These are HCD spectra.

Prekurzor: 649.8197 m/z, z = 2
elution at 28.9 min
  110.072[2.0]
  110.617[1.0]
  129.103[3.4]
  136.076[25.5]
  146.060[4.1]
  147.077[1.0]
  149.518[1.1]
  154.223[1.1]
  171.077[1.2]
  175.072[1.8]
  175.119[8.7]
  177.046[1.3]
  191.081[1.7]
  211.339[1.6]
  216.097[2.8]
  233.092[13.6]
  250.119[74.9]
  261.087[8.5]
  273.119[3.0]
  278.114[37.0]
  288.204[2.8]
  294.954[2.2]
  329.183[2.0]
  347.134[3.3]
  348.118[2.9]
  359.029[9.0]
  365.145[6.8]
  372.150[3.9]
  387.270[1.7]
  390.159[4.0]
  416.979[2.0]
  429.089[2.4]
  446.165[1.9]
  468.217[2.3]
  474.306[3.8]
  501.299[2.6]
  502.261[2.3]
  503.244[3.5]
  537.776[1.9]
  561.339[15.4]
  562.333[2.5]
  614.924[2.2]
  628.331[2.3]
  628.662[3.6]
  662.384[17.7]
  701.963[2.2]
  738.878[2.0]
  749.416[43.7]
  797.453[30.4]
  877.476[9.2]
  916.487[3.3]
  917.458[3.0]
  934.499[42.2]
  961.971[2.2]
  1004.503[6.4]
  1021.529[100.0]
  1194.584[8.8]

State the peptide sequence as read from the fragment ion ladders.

Precursor m/z 649.8197 at 2+ works out to 1297.625 Da neutral mass.

In the y series, reading runs from the C-terminus and begins at water plus a proton (19.018):
y1 175.119: +156.101 = R
y2 288.204: +113.085 = L/I
y3 387.270: +99.066 = V
y4 474.306: +87.036 = S
y5 561.339: +87.033 = S
y6 662.384: +101.045 = T
y7 749.416: +87.032 = S
y8 877.476: +128.060 = Q
y9 934.499: +57.023 = G
y10 1021.529: +87.030 = S
Delta mass, final y ion to intact peptide (MH+): 277.10 = a gap consistent with N + Y

b ions: N-terminus first, starting mass one proton (1.007):
b2 278.114: +277.107 = a gap consistent with N + Y
b3 365.145: +87.031 = S

Reading, N- to C-terminus: <277.107>SGQSTSSVLR (unresolved stretches are given as masses). L stands for leucine or isoleucine, which have the same mass.

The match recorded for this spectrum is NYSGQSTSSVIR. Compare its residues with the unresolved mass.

277.107: NY, 277.106 by calculation
Peptide mass: 1297.626 Da (calculated).

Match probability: 99%
Marked peaks: imm Y 136.076 | SS-CO internal 147.077 | SS internal 175.072 | y_1 175.119 | QS internal 216.097 | a_2 250.119 | b_2-NH3 261.087 | SGQ internal 273.119 | b_2 278.114 | y_2 288.204 | b_3-H2O 347.134 | b_3-NH3 348.118 | b_3 365.145 | y_3 387.270 | y_4 474.306 | y_10-H2O^2+ 502.261 | y_5 561.339 | y_6 662.384 | y_7 749.416 | y_8 877.476 | y_9-H2O 916.487 | y_9 934.499 | y_10-NH3 1004.503 | y_10 1021.529